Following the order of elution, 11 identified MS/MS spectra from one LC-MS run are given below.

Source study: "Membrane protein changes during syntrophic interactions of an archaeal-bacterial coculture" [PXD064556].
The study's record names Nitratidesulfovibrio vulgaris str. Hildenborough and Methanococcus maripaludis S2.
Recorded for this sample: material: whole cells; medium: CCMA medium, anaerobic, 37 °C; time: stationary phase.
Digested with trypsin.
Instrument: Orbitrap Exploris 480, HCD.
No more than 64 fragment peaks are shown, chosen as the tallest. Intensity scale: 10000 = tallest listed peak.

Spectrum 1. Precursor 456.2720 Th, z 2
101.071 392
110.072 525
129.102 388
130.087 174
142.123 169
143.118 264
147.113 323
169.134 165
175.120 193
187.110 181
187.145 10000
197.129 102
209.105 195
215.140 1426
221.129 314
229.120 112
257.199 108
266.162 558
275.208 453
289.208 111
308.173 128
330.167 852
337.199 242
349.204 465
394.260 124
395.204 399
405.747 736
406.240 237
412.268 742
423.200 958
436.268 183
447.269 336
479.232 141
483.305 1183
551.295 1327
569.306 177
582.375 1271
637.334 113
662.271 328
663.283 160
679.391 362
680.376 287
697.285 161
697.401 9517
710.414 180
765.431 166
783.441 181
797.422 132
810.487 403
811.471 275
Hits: {"KEHELKK": "fairly confident, 90%"}
Annotation:
147.113: y1 +K
275.208: y2 +K
783.441: y6
395.204: b3 +KEH
637.334: b5 +EL
765.431: b6 +K
129.102: y1-18
130.087: y1-17
257.199: y2-18
447.269: precursor-18^2+
110.072: imm(H)

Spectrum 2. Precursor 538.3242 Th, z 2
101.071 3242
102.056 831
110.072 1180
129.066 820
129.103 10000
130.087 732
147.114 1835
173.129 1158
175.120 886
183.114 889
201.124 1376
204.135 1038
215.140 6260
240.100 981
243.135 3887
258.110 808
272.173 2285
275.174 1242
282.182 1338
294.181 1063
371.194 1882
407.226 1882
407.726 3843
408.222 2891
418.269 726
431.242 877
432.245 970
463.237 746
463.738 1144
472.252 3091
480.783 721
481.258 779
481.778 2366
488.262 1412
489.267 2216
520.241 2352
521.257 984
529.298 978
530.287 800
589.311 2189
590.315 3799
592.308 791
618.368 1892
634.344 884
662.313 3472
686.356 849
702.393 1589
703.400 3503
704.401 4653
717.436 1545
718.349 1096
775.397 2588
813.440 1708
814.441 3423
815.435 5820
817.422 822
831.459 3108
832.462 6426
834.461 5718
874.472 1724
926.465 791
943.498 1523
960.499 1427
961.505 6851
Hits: {"IKSITDIASK": "fairly confident, 90%"}
Annotation:
147.114: y1 +K
418.269: y4 +IAS
634.344: y6 +TD
834.461: y8 +SI
481.778: y9^2+ +K
129.103: y1-18
130.087: y1-17
Probably mixed in: IEQLTGHFK (2+, m/z 536.80): b2 243.135, y2 294.181, b3 371.194, y3 431.242, y4 488.262, y5 589.311, y6 702.393

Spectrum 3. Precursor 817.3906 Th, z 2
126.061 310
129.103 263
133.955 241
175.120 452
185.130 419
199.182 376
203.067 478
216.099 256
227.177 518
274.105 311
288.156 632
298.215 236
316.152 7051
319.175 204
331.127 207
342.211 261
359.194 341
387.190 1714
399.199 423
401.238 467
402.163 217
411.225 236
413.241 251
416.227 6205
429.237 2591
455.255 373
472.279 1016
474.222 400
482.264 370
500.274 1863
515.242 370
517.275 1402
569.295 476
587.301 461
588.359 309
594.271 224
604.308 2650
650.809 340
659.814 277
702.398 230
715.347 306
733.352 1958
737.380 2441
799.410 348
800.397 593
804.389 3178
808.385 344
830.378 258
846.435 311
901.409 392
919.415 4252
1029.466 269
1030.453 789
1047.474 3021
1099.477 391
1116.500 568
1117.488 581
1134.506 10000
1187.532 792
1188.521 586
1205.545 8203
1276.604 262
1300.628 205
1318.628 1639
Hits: {"SDILASQDAESTPGSR": "confident, 99%"}
Annotation:
175.120: y1 +R
319.175: y3 +GS
416.227: y4 +P
517.275: y5 +T
604.308: y6 +S
733.352: y7 +E
804.389: y8 +A
919.415: y9 +D
1047.474: y10 +Q
1134.506: y11 +S
1205.545: y12 +A
1318.628: y13 +L
659.814: y13^2+
203.067: b2 +SD
316.152: b3 +I
429.237: b4 +L
500.274: b5 +A
587.301: b6 +S
399.199: y4-17
715.347: y7-18
1029.466: y10-18
1116.500: y11-18
1187.532: y12-18
1188.521: y12-17
594.271: y12-18^2+
1300.628: y13-18
650.809: y13-18^2+
411.225: b4-18
482.264: b5-18
569.295: b6-18
288.156: a3
401.238: a4
472.279: a5
808.385: precursor-18^2+
185.130: int LA
199.182: int IL-28
216.099: int SQ
227.177: int IL
298.215: int ILA
331.127: int SQD
402.163: int ASQD
413.241: int DILA

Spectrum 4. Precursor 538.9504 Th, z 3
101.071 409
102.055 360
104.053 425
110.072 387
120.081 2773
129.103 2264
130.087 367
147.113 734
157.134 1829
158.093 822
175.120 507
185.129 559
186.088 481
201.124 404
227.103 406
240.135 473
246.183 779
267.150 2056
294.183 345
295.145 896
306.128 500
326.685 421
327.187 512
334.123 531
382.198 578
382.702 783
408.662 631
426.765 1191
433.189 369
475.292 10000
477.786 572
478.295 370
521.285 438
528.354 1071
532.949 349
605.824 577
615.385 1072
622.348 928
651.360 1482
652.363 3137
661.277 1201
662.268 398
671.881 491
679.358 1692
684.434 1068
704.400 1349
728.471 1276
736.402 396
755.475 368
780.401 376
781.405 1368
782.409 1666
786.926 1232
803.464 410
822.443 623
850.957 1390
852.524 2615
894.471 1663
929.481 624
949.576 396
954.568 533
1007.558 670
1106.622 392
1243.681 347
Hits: {"M(+15.99)WVNNPELSPVGKK": "fairly confident, 90%"}
Annotation:
147.113: y1 +K
528.354: y5
615.385: y6 +S
728.471: y7 +L
954.568: y9 +PE
477.786: y9^2+
334.123: b2 +M(+15.99)W
433.189: b3 +V
661.277: b5 +NN
129.103: y1-18
130.087: y1-17
306.128: a2
532.949: precursor-18^3+
102.055: imm(E)
104.053: imm(M)

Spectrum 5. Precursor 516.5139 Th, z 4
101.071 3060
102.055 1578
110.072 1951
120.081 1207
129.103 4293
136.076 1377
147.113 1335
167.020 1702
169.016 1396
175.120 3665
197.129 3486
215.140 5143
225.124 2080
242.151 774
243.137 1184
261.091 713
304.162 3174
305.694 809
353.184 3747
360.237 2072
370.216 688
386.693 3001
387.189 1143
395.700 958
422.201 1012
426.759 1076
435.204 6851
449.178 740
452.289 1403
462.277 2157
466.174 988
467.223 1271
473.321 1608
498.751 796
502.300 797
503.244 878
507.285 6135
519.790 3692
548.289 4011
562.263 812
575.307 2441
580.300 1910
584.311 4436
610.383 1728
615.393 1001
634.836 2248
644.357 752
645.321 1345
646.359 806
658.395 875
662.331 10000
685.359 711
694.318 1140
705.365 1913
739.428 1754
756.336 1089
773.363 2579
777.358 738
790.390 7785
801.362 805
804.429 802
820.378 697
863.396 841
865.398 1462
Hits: {"EEHAINTTEDALEHIGKR": "confident, 99%"}
Annotation:
175.120: y1 +R
360.237: y3 +GK
473.321: y4 +I
610.383: y5 +H
305.694: y5^2+
739.428: y6 +E
370.216: y6^2+
426.759: y7^2+ +L
462.277: y8^2+ +A
519.790: y9^2+ +D
584.311: y10^2+ +E
634.836: y11^2+ +T
685.359: y12^2+ +T
694.318: b6
575.307: y10-18^2+
449.178: b4-18
562.263: b5-18
777.358: b7-18
102.055: a1
110.072: imm(H)

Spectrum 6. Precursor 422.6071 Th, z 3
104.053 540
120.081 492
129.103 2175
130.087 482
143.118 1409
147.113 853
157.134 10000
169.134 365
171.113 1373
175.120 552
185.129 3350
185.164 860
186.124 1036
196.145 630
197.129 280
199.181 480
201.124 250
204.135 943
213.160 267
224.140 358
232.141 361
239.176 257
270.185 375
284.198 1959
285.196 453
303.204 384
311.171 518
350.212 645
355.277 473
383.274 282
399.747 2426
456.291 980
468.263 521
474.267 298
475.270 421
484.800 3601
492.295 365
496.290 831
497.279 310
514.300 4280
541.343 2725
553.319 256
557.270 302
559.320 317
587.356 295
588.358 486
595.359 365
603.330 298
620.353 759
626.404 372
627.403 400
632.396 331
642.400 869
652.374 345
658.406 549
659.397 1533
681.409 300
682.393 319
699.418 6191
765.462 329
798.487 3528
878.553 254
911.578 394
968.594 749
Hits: {"AILGLVGKPNVGK": "confident, 99%"}
Annotation:
147.113: y1 +K
204.135: y2 +G
303.204: y3 +V
514.300: y5 +PN
642.400: y6 +K
699.418: y7 +G
350.212: y7^2+
798.487: y8 +V
399.747: y8^2+
911.578: y9 +L
456.291: y9^2+
968.594: y10 +G
484.800: y10^2+
541.343: y11^2+ +L
185.129: b2 +AI
129.103: y1-18
130.087: y1-17
186.124: y2-18
497.279: y5-17
682.393: y7-17
157.134: a2
143.118: int LG-28
171.113: int LG
213.160: int LV
270.185: int GLV
284.198: int ILG
311.171: int PNV

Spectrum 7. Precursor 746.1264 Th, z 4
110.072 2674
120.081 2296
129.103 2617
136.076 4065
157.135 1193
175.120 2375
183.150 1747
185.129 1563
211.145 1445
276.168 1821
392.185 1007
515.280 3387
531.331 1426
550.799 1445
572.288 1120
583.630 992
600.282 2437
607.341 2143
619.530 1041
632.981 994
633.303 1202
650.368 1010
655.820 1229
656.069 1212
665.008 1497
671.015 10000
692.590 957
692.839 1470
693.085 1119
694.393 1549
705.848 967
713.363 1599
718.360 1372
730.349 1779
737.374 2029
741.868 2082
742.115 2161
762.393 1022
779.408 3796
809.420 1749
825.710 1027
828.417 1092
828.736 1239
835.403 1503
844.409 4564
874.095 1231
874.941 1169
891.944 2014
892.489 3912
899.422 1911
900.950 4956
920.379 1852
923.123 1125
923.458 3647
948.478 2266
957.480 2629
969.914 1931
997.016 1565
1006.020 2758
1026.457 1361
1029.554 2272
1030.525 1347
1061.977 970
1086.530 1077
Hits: {"LTFHESLEKVGGHSPEFYNDYEKVR": "fairly confident, 90%"}
Annotation:
175.120: y1 +R
531.331: y4 +EKV
694.393: y5 +Y
809.420: y6 +D
923.458: y7 +N
1086.530: y8 +Y
730.349: y11^2+ +PEF
899.422: y15^2+
632.981: y16^3+ +V
874.095: y22^3+
655.820: y22^4+
923.123: y23^3+ +F
692.590: y23^4+
828.417: b7
957.480: b8 +E
874.941: b16^2+
583.630: b16^3+
948.478: b17^2+ +F
741.868: precursor-17^4+
110.072: imm(H)
120.081: imm(F)
136.076: imm(Y)
656.069: y22^4+ iso1
692.839: y23^4+ iso1
693.085: y23^4+ iso2
742.115: precursor-17^4+ iso1

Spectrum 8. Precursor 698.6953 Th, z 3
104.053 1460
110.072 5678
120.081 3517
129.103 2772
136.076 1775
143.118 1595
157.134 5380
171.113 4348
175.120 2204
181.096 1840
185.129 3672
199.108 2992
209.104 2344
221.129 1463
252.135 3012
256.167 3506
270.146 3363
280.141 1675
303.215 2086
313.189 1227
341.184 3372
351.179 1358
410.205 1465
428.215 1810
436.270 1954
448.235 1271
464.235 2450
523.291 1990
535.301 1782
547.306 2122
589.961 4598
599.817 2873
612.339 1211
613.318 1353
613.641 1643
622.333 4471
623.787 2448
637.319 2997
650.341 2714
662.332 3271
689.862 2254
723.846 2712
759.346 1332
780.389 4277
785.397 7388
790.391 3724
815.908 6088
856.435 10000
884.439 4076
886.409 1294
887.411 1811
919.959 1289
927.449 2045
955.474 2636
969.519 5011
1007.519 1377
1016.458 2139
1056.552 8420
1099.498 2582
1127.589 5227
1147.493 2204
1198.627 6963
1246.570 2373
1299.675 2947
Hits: {"AIAAHALSIFGDHQDVMAAR": "confident, 99%"}
Annotation:
175.120: y1 +R
448.235: y4 +MAA
547.306: y5 +V
662.332: y6 +D
790.391: y7 +Q
927.449: y8 +H
1099.498: y10 +GD
1246.570: y11 +F
623.787: y11^2+
723.846: y13^2+ +SI
780.389: y14^2+ +L
815.908: y15^2+ +A
884.439: y16^2+ +H
919.959: y17^2+ +A
613.641: y17^3+
955.474: y18^2+ +A
637.319: y18^3+
185.129: b2 +AI
256.167: b3 +A
535.301: b6 +AHA
157.134: a2
280.141: int AAH
351.179: int AAHA
104.053: imm(M)
110.072: imm(H)
120.081: imm(F)

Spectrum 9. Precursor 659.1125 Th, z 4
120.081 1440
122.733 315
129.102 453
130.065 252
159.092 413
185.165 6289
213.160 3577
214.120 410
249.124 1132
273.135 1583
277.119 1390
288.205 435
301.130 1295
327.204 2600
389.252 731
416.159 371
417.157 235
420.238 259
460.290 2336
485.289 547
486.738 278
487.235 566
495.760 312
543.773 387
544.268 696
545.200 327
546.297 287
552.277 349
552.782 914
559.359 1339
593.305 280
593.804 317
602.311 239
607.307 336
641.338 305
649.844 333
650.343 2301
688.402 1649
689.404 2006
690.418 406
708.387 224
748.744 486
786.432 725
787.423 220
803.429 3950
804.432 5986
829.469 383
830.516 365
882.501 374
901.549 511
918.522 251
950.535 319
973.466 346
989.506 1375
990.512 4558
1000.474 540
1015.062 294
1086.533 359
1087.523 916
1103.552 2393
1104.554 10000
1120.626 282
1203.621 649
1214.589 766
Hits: {"FEISQELEEKTAEVVANAEKIKK": "fairly confident, 90%"}
Annotation:
830.516: y7
901.549: y8 +A
829.469: y15^2+
950.535: y17^2+ +LE
1015.062: y18^2+ +E
748.744: y20^3+ +SQ
786.432: y21^3+ +I
277.119: b2 +FE
129.102: y1-18
249.124: a2
120.081: imm(F)
Probably mixed in: LVNWDEVATRL (2+, m/z 658.36): b2 213.160, y2 288.205, b3 327.204, y3 389.252, y4 460.290, y5 559.359, y6 688.402, y7 803.429, y8 989.506, y9 1103.552

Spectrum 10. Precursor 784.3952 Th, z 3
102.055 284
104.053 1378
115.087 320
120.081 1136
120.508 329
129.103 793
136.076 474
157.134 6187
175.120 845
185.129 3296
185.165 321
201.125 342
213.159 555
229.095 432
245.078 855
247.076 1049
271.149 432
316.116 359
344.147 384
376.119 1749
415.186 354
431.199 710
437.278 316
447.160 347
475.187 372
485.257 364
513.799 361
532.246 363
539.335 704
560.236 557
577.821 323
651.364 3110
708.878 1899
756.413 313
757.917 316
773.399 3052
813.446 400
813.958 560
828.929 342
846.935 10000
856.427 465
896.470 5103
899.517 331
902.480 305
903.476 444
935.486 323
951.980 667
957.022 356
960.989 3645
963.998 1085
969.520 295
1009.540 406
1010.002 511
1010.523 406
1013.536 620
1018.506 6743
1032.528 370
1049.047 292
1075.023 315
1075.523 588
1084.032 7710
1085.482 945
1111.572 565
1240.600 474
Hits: {"AIMDEVFEDFQSMRLPAPVR": "confident, 99%"}
Annotation:
175.120: y1 +R
539.335: y5
513.799: y9^2+
651.364: y11^2+ +FQ
708.878: y12^2+ +D
773.399: y13^2+ +E
846.935: y14^2+ +F
896.470: y15^2+ +V
960.989: y16^2+ +E
1018.506: y17^2+ +D
1084.032: y18^2+ +M
185.129: b2 +AI
431.199: b4 +MD
560.236: b5 +E
951.980: y16-18^2+
1075.023: y18-18^2+
157.134: a2
532.246: a5
245.078: int DE
247.076: int MD
344.147: int DEV
376.119: int MDE
475.187: int MDEV
102.055: imm(E)
104.053: imm(M)
120.081: imm(F)
1075.523: y18-18^2+ iso1

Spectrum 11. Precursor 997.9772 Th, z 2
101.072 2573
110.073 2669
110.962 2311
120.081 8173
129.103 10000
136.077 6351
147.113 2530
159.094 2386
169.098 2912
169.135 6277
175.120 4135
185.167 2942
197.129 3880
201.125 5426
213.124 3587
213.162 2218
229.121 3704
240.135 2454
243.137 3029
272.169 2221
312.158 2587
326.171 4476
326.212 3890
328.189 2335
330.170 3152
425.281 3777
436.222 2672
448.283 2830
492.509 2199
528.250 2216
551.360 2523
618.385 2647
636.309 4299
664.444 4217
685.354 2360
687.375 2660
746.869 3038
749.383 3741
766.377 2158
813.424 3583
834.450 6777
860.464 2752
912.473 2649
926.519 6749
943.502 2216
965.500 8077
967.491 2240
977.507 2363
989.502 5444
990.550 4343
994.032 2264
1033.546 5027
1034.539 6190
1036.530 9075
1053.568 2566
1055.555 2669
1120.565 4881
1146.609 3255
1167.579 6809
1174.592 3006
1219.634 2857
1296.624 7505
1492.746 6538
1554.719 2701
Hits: {"(-17.03)-QFLDPVEM(+15.99)AMFNADVIR": "fairly confident, 85%"}
Annotation:
175.120: y1 +R
834.450: y7
965.500: y8 +M
1036.530: y9 +A
101.072: imm(Q)
120.081: imm(F)